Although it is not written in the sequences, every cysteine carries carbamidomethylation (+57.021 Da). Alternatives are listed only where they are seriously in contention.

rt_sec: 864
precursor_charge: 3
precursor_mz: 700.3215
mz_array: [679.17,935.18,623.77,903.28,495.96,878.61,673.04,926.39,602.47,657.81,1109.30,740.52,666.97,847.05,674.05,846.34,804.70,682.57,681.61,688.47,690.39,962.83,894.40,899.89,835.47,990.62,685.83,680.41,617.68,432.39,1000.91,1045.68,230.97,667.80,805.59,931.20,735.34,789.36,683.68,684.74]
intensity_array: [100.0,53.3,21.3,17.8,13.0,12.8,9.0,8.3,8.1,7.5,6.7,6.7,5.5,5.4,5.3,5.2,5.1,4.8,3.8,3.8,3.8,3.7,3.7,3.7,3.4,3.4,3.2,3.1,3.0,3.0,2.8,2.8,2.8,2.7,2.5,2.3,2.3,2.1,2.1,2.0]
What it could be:
1. TELM(+15.99)ERAM(+15.99)DSNDLEKER | 0.99
Molecular formula: C82H139N25O35S2; Theoretical neutral mass: 2097.9307 Da; Organism: Trichococcus patagoniensis; Precursor neutral mass: 2097.943 Da; Order not shown by the fragments: T1-E2, E5-A7, M8-D9, D12-E16
Identified fragments:
- y15++, 935.18
- y15+++, 623.77
- y7, 903.28
- y8++, 495.96
- y14++, 878.61
- y15-NH3++ or y15-H2O++, 926.39
- b9, 1109.30
- b7, 847.05
- y13++, 804.70
- b16++, 962.83
- b2, 230.97
- y6, 789.36

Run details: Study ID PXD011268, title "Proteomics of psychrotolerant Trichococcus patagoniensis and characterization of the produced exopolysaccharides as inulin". Sample: Trichococcus patagoniensis. Sample details: strain: DSM 18806T; material: cells; treatment: growth at 0 °C; extract: French press lysate, in-gel tryptic digest; fraction: gel slice b. Protein digestion was performed with trypsin. Measured on LTQ Orbitrap (CID). Fragment tolerance: 0.5 m/z.